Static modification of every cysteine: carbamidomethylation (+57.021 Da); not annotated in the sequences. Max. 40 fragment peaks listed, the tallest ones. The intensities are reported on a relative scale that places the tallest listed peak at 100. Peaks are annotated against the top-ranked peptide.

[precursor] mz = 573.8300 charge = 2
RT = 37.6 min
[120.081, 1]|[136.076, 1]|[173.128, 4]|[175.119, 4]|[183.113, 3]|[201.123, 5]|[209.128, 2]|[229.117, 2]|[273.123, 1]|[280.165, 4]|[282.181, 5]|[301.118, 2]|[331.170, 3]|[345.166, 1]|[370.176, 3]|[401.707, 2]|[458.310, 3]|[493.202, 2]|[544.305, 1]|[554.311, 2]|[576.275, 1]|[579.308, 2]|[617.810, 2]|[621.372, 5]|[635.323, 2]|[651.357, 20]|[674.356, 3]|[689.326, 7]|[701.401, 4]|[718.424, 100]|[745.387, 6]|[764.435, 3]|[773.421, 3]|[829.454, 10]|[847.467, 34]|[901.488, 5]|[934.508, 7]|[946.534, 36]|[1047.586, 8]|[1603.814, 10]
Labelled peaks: Imm-Y 136.076, a(2) 173.128, y(1) 175.119, b(2)-H2O 183.113, b(2) 201.123, int. VE 229.117, b(3)-H2O 282.181, y(4) 458.310, y(5) 621.372, y(6)-NH3 701.401, y(6) 718.424, y(7)-H2O 829.454, y(7) 847.467, y(8) 946.534, y(9) 1047.586
Peptide matches:
  VTVEPYAVLR (99%)
Modifications: none
Formula: C53H87N13O15
Monoisotopic mass: 1145.6445 Da
Matched intensity: 70%
Backbone bonds with an ion: 7 of 9
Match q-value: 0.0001
Order not shown by the fragments: A7-L9

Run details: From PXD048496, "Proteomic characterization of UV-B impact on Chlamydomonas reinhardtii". Origin (species): Chlamydomonas reinhardtii. Experimental condition: material: cells, membrane-enriched pellet; treatment: control (UV-B blocked); time: 16 h; medium: High Salt Medium. Protein digestion was performed with trypsin. Spectrometer: Q Exactive HF.